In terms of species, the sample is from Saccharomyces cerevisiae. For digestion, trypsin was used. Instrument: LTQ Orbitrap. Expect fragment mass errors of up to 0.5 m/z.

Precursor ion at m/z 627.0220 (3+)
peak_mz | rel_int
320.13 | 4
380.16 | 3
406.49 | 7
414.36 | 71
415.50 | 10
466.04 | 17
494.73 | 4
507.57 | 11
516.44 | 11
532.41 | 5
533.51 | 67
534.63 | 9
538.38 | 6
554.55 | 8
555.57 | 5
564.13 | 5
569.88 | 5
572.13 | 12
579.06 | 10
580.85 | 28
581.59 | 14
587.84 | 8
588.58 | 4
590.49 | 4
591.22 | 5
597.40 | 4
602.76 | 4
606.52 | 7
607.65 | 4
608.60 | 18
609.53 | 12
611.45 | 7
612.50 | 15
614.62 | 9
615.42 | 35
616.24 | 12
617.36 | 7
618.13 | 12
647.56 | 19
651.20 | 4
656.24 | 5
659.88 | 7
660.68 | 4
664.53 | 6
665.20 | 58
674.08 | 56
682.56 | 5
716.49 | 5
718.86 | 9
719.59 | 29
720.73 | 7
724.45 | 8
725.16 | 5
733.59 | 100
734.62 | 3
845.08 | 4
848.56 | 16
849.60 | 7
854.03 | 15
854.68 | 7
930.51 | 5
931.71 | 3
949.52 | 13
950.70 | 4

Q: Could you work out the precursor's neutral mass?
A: 1878.044 Da; that is (m/z − 1.00728) times 3.

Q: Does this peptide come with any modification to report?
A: Yes, modified as follows: a heavy SILAC label on K4 and a heavy SILAC label on R17.

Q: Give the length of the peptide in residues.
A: Length: 17 residues.

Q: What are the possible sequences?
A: TAFK[Label:13C(6)]PHELTESVLPAAR[Label:13C(6)]
Chance of being right: 0.99

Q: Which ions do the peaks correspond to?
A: {"533.51": "y5", "665.20": "y12^2", "674.08": "b12^2", "615.42": "b11-H2O^2 or y6-NH3", "719.59": "y7", "580.85": "b10^2", "466.04": "b8^2", "848.56": "y8", "854.03": "y15^2", "949.52": "y9", "572.13": "b10-H2O^2", "516.44": "b9^2 or y5-NH3", "507.57": "b9-H2O^2", "534.63": "y5+i", "720.73": "y7+i", "849.60": "y8+i", "930.51": "b8", "320.13": "b3", "950.70": "y9+i"}

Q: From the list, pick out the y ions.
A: y5, y7, y8, y9, y12 and y15.

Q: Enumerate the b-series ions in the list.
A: b3, b8, b10 and b12.

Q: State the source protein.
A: Cytochrome b-c1 complex subunit 2, mitochondrial (QCR2, P07257), residues 112 to 128.